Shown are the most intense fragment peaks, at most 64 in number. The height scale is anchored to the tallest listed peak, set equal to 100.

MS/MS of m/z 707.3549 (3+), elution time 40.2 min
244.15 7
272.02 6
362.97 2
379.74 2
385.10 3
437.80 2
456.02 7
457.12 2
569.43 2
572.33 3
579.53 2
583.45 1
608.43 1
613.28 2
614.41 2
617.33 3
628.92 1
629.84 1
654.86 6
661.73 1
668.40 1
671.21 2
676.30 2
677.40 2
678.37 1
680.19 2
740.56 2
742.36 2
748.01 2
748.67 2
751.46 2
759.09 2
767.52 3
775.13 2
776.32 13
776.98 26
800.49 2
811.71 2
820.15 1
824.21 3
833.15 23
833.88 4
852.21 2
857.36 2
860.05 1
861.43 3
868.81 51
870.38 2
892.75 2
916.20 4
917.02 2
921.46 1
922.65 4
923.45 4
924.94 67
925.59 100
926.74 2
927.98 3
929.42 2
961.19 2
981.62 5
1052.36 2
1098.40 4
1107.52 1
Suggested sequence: [Carbamidomethyl]-TLLALGC[Carbamidomethyl]HVGIADEHAEEK
Confidence: fairly confident
Modified residues: carbamidomethylation on the N-terminus and carbamidomethylation on C7
Chemical formula: C90H146N26O31S
Theoretical neutral mass: 2119.0368 Da
Precursor error: +2.9 ppm
Intensity explained: 46%
Cleavages seen: 9 of 18
Precursor neutral mass: 2119.043 Da
Peak labels: 924.94 (y17++), 868.81 (y16++), 833.15 (y15++), 776.32 (y14++), 244.15 (a2), 456.02 (b4), 272.02 (b2), 981.62 (y18++), 923.45 (b8), 1098.40 (y10), 385.10 (b3), 613.28 (y5), 748.01 (y13++), 457.12 (b4 isotope)

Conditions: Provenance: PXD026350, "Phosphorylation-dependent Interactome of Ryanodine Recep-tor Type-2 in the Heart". Sample organism: Mus musculus. Sample details: material: heart ventricle lysate. Protease: trypsin. Fragmentation by CID; spectra measured on LTQ Orbitrap Discovery. Expect fragment mass errors of up to 0.5 m/z.